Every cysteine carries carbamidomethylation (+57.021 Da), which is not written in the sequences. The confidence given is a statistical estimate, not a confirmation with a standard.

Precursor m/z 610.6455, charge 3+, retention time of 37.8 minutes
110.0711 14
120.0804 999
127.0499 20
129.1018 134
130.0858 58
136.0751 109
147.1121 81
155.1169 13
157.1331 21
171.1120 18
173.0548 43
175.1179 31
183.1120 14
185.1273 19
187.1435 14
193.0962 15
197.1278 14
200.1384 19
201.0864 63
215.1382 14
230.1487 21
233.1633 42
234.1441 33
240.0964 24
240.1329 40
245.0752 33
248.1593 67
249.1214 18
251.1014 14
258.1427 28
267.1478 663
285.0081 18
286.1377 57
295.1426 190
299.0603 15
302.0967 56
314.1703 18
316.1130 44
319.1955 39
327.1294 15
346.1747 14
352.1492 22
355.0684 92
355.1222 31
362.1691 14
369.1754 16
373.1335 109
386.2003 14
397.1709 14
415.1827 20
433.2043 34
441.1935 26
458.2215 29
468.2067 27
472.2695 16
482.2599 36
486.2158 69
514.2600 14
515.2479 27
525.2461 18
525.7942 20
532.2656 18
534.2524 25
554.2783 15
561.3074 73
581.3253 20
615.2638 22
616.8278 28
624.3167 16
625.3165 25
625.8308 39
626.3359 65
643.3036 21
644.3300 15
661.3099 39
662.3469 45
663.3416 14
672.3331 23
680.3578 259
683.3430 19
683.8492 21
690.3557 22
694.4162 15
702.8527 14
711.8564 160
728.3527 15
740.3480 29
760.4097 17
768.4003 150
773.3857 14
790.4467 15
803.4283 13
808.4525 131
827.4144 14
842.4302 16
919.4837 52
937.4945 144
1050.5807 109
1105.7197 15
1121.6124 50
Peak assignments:
y1 +K 147.1121
y2 +T 248.1593
y3 +A 319.1955
y4 +Y 482.2599
y6 +PT 680.3578
y7 +K 808.4525
y8 +E 937.4945
y9 +I 1050.5807
y9 2+ 525.7942
y10 +A 1121.6124
y10 2+ 561.3074
y11 2+ +E 625.8308
y12 2+ +D 683.3430
y13 2+ +G 711.8564
y14 2+ +I 768.4003
b2 +FF 295.1426
b11 2+ 624.3167
y1-H2O 129.1018
y1-NH3 130.0858
y2-H2O 230.1487
y6-H2O 662.3469
y7-H2O 790.4467
y8-H2O 919.4837
y11-H2O 2+ 616.8278
y13-H2O 2+ 702.8527
a2 267.1478
internal-AI-CO 157.1331
internal-IG 171.1120
internal-GD 173.0548
internal-AI 185.1273
internal-EA 201.0864
internal-EK-H2O 240.1329
internal-DE 245.0752
internal-EK 258.1427
internal-IGD 286.1377
internal-GDE 302.0967
internal-EAI 314.1703
internal-DEA 316.1130
internal-PTY 362.1691
internal-GDEA 373.1335
internal-IGDE 415.1827
internal-FIGD 433.2043
internal-PTYAT 534.2524
immonium F 120.0804
immonium Y 136.0751
y12 2+ isotope 683.8492
Assignment: FFIGDEAIEKPTYATK 99%
Modifications: none
Elemental formula: C86H128N18O26
Calculated mass: 1828.9247 Da
Explained intensity: 78%
Bonds covered: 14 of 15
From protein: Actin-related protein 3 (ACTR3, P61158)

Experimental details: Taxonomy: Homo sapiens. Peptides were fragmented with HCD.